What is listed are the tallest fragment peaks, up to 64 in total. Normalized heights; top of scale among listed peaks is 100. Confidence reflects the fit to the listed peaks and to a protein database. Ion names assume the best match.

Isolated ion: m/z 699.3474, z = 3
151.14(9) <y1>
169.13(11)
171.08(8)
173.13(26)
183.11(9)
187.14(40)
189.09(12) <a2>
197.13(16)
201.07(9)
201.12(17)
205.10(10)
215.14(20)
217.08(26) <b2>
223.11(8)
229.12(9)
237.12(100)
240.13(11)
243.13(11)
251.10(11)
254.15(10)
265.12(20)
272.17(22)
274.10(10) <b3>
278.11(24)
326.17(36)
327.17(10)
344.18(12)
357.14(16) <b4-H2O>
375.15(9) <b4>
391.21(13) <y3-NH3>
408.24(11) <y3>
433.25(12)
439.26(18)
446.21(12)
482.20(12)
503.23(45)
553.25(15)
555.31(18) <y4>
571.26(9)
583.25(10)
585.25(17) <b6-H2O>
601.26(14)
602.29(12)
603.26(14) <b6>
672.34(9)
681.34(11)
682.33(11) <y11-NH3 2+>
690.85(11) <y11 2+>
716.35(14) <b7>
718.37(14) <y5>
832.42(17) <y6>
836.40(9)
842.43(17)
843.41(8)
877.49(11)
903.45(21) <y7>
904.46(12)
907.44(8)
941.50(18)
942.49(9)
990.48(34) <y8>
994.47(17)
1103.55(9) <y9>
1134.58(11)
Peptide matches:
* TDGTVEIYNLSANYFQEK(+4) - 0.99
Calculated monoisotopic mass: 2095.0048 Da; Mass error: +7.4 ppm; Cleavages seen: 13 of 17; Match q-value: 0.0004; Source protein: U3 small nucleolar RNA-associated protein 4 homolog (UTP4, Q969X6); Residues: 36-53; Taxon: Homo sapiens; Precursor neutral mass: 2095.020 Da; Order not shown by the fragments: T1-D2, V5-E6, Y8-N9, Q16-E17

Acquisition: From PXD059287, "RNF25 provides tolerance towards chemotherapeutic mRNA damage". The sample comes from Homo sapiens. Recorded for this sample: strain: HAP1; material: cells; dose: 5 µM; time: 4 hours; extract: diGly (ubiquitin remnant) peptide enrichment. Proteolytic enzyme: trypsin. MS2 spectra: HCD, acquired on Q Exactive Plus.